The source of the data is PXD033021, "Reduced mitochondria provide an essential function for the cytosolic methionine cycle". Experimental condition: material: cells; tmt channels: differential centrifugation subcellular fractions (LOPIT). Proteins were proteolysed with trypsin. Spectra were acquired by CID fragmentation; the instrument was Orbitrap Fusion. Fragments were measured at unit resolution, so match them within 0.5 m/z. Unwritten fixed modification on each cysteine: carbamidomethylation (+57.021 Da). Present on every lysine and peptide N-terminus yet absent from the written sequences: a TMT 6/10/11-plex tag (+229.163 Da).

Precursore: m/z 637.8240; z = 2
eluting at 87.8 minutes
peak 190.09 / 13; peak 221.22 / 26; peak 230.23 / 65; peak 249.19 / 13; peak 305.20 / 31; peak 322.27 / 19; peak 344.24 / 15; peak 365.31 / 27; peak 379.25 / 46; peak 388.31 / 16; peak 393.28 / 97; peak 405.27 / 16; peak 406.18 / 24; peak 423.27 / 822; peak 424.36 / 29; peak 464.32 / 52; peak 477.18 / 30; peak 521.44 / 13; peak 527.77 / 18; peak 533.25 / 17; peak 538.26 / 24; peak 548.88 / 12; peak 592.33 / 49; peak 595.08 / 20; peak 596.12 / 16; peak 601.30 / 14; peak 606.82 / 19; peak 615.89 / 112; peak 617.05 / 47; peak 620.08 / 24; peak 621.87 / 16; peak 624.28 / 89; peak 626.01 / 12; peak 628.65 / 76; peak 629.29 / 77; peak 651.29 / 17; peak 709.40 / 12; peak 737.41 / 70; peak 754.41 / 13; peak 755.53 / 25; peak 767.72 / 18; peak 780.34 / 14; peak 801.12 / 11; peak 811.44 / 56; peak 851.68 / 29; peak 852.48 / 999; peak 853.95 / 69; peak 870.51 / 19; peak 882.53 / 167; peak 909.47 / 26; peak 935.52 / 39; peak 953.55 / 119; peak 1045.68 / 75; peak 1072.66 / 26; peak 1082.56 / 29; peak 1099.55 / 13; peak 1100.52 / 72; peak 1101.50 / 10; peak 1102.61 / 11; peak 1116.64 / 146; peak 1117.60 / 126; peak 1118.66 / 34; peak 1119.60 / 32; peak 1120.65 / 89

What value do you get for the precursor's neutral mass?
1273.633 Da. Working: subtract the proton mass 1.00728 from the m/z, then multiply by 2.

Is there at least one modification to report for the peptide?
No.

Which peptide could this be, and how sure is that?
1) YACLDTFR | very strong

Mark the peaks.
{"305.20": "y2-NH3", "322.27": "y2", "365.31": "a1", "393.28": "b1", "423.27": "y3", "424.36": "y3 13C", "464.32": "b2", "538.26": "y4", "624.28": "b3", "737.41": "b4", "811.44": "y6", "852.48": "b5", "882.53": "y7", "935.52": "b6-H2O", "953.55": "b6", "1072.66": "a7", "1082.56": "b7-H2O", "1100.52": "b7", "1101.50": "b7 13C"}

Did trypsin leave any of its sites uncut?
Missed sites: 0.

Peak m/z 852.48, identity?
m/z 852.48 is due to b5, that is, the first 5 residues (YACLD), charge 1+.

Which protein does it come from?
Tenascin (PAPYR_951, A0ABQ8UT77), residues 3035 to 3042 (shared; other genes: 1).

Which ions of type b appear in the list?
b1, b2, b3, b4, b5, b6 and b7.